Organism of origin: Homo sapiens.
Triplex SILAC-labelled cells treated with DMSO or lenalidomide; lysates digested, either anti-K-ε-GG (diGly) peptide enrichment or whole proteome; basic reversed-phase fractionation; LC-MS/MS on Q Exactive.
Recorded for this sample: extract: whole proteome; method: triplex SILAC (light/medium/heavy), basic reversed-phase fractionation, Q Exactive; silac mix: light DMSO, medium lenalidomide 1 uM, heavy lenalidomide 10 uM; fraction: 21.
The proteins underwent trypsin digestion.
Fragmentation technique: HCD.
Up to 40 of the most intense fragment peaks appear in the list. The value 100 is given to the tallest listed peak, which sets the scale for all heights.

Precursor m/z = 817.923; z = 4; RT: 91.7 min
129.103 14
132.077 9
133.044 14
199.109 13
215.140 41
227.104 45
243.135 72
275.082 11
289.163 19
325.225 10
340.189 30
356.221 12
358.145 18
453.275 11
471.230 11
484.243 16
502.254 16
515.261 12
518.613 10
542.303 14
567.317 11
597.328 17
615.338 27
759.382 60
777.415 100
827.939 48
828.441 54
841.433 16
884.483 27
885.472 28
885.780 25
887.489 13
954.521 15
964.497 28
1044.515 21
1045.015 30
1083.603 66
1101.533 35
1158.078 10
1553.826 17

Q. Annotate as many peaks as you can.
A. 133.044 -> imm C(cam), 199.109 -> TP internal, 215.140 -> a2, 227.104 -> PE internal, 243.135 -> b2, 275.082 -> NC[+57.0215] internal, 289.163 -> y2, 325.225 -> PVK internal, 340.189 -> PEI internal, 356.221 -> b3, 358.145 -> PEM internal, 453.275 -> PEII internal, 471.230 -> PEML internal, 515.261 -> y4, 518.613 -> y13+++, 542.303 -> y9++, 567.317 -> PEIIN internal, 597.328 -> b6-H2O, 615.338 -> b6, 759.382 -> y6, 777.415 -> y13++, 827.939 -> y14++, 828.441 -> y14++ 13C, 841.433 -> b8, 884.483 -> y15++, 954.521 -> b9, 964.497 -> y16++, 1044.515 -> y17++, 1045.015 -> y17++ 13C, 1083.603 -> y9, 1101.533 -> y18++, 1158.078 -> y19++, 1553.826 -> y13

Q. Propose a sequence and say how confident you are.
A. LEISTAPEIINC[+57.0215]C[+57.0215]LTPEMLPVKPFPENR, almost certain, 99%

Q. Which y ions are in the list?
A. y2, y4, y6, y9, y13, y14, y15, y16, y17, y18 and y19.